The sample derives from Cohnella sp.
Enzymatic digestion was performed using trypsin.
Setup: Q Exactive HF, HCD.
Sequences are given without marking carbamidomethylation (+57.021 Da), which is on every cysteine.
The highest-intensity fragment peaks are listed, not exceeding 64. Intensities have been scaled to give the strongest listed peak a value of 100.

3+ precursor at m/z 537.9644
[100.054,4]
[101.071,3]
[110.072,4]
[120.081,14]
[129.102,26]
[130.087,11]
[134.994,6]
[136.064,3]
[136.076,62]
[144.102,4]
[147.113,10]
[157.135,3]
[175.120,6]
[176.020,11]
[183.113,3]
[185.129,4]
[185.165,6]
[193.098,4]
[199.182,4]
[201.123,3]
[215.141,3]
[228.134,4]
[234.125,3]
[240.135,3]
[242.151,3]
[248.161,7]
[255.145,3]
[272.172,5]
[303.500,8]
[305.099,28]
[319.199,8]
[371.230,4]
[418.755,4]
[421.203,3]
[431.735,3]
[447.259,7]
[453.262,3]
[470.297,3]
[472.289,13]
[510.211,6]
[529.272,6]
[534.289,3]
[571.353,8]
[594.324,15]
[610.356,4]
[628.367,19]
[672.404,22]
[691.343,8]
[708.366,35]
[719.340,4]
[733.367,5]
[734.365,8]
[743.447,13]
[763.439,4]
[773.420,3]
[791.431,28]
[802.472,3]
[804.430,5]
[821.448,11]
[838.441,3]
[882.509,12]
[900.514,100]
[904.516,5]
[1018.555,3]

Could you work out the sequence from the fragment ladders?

The precursor at m/z 537.9644 with charge 3+ has a neutral mass of 1610.871 Da.

y series (read from the C-terminus; start 19.018, water plus a proton):
y1 147.113: +128.095 = K
y2 248.161: +101.048 = T
y3 319.199: +71.038 = A
y4 447.259: +128.060 = Q
y5 594.324: +147.065 = F
y6 708.366: +114.042 = N
y7 821.448: +113.082 = L/I
Spacing between the final y ion and MH+: 790.43 = an unassigned stretch

b ions: N-terminus first, starting mass one proton (1.007):
b? 371.230: +370.223 = an unassigned stretch
b? 470.297: +99.067 = V
b? 571.353: +101.056 = T
b? 628.367: +57.014 = G
b? 791.431: +163.064 = Y
b? 904.516: +113.085 = L/I
b? 1018.555: +114.039 = N

The steps fix {370.223}VTGYLNFQATK, where a mass stands for residues that they leave open. Read L as L or I.

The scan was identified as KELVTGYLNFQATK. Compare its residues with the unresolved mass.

370.223 = KEL (calculated 370.222)
Its calculated mass is 1610.867 Da, and the precursor gives 1610.871.

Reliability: very high
Interpreted peaks: 101.071 (Q immonium); 120.081 (F immonium); 129.102 (y1-H2O); 130.087 (y1-NH3); 136.076 (Y immonium); 147.113 (y1); 183.113 (internal VT-H2O); 201.123 (internal VT); 228.134 (internal LN); 240.135 (b2-H2O); 248.161 (y2); 319.199 (y3); 371.230 (b3); 447.259 (y4); 470.297 (b4); 571.353 (b5); 594.324 (y5); 610.356 (b6-H2O); 628.367 (b6); 691.343 (y6-NH3); 708.366 (y6); 763.439 (a7); 773.420 (b7-H2O); 791.431 (b7); 804.430 (y7-NH3); 821.448 (y7); 904.516 (b8); 1018.555 (b9)